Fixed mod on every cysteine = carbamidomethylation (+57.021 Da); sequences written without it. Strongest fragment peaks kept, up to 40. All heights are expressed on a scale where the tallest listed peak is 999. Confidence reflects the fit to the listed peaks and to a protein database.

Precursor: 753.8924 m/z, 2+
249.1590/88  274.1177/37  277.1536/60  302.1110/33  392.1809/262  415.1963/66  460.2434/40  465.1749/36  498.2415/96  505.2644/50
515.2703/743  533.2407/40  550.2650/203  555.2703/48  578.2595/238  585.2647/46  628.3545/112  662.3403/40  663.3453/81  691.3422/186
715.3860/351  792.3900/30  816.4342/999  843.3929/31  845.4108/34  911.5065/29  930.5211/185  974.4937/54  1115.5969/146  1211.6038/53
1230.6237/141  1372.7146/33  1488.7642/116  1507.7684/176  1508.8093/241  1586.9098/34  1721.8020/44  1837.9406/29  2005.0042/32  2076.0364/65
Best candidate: YLDWLTSIPWGR - secure, 99%
Modifications: none; Chemical formula: C73H103N17O18; Precursor error: +2.4 ppm; Source protein: Lon protease homolog, mitochondrial (Lonp1, Q8CGK3); Position in protein: 450-461; Species: Mus musculus; Measured neutral mass: 1505.770 Da; Termini: one end was not made by the enzyme; Stretches of unproven order: Y1-L2, P9-R12
What each peak is: 249.1590 is a2, 274.1177 is int(DW-CO), 277.1536 is b2, 302.1110 is int(DW), 392.1809 is b3, 415.1963 is int(LDW), 498.2415 is y4-NH3, 515.2703 is y4, 550.2650 is a4, 578.2595 is b4, 628.3545 is y5, 663.3453 is y11-H2O²⁺, 691.3422 is b5, 715.3860 is y6, 792.3900 is b6, 816.4342 is y7, 911.5065 is y8-H2O, 974.4937 is b8-H2O, 1115.5969 is y9, 1230.6237 is y10

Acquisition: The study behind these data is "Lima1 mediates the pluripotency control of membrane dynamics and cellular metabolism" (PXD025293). The material is from Mus musculus. Sample details: treatment: proximity-dependent biotinylation of Lima1 interactors; extract: anti-biotin antibody enrichment of biotinylated peptides. The digestion used trypsin. What were the spectra measured on? timsTOF Pro. The software merged each recognised isotope cluster into one peak at charge 1.